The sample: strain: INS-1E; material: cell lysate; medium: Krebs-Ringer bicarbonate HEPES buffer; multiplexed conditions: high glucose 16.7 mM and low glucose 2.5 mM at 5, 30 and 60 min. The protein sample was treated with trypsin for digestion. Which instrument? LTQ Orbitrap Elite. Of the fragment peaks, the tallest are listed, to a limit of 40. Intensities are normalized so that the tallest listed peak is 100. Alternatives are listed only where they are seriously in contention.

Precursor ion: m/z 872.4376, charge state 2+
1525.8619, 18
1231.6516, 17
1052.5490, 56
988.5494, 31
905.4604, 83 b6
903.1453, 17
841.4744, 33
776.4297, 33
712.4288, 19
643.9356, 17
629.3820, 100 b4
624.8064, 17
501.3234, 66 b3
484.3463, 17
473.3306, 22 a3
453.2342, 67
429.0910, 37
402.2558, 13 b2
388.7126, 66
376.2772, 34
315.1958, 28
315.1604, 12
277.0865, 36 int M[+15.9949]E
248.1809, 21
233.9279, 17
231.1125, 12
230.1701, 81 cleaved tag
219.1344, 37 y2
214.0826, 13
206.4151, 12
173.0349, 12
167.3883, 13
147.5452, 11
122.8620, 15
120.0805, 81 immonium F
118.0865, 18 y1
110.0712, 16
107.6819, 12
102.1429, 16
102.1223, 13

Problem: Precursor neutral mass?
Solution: A neutral mass of 1742.861 Da follows from (m/z − 1.00728) × 2.

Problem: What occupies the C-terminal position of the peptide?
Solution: Valine (V).

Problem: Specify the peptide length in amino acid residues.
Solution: Number of residues: 14.

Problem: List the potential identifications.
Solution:
#1 [+229.1629]-ATVQM[+15.9949]EFLGSSETV [0.99]

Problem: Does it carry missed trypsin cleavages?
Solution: It has none.

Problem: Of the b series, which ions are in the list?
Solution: b2, b3, b4 and b6.